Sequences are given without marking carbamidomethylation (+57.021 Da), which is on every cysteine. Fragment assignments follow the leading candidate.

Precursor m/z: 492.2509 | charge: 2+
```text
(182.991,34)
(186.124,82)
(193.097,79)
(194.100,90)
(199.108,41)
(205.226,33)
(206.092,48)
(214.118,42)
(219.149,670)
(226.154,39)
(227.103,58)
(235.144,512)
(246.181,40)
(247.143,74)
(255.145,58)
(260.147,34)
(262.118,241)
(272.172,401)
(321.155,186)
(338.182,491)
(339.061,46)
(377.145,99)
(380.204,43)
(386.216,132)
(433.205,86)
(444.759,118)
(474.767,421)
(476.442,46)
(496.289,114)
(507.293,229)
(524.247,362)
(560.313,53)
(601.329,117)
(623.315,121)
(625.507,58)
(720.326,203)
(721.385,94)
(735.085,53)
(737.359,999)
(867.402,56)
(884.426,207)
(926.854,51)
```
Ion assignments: 338.182 y2 +YR, 524.247 y4 +GE, 623.315 y5 +V, 737.359 y6 +N, 884.426 y7 +F, 247.143 b2 +VF, 321.155 y2-NH3, 720.326 y6-NH3, 867.402 y7-NH3, 219.149 a2, 186.124 internal NV-CO, 214.118 internal NV, 262.118 internal FN
Possible identities: {"VFNVGEYR": "near certain, 99%"}
Formula: C45H66N12O13
Theoretical neutral mass: 982.4872 Da
Bond coverage: 5 of 7
From protein: 6-phosphofructo-2-kinase/fructose-2,6-bisphosphatase 3 (PFKFB3, Q16875)
Residues: 68-75
Taxon: Homo sapiens
Measured neutral mass: 982.487 Da
Residues whose order the peaks leave open: G5-E6, Y7-R8

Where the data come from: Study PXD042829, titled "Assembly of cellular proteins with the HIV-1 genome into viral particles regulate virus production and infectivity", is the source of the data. The sample comes from Homo sapiens. Experimental condition: strain: SupT1; material: Flag immunoprecipitate from cell lysate. Digestion of the proteins employed trypsin. Acquisition instrument: Q Exactive. Note that fragments of known charge are reported as if singly charged.